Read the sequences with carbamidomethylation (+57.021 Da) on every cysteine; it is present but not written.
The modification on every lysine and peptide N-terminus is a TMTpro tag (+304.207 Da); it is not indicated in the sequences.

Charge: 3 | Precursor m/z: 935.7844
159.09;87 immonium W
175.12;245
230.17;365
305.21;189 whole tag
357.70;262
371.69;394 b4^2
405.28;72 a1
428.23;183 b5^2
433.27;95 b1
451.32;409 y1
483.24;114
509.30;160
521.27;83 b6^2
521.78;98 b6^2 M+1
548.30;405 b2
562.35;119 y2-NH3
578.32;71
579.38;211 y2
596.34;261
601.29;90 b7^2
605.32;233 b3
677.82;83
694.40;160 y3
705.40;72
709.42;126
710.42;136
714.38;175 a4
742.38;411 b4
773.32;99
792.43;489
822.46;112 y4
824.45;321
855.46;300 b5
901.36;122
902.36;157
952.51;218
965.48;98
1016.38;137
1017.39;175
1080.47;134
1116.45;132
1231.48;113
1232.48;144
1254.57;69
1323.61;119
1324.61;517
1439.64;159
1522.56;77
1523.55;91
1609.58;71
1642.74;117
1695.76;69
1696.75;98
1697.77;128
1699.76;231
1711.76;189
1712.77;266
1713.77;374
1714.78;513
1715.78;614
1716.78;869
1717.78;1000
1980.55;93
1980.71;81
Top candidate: QDGHLWCSTTSNYEQDQK 0.99
PTMs: only the fixed ones | Calculated mass: 2804.3321 Da | Precursor mass error: -0.3 ppm | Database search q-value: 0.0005 | Order not fixed by the main ion series: S8-E14

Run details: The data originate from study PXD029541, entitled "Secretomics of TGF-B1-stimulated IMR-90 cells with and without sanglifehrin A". The sample originates from Homo sapiens. The sample: strain: IMR-90; material: lung fibroblast culture supernatant (secretome); method: TMT multiplexed, Orbitrap Fusion Lumos; extract: tryptic peptides. Enzyme: trypsin.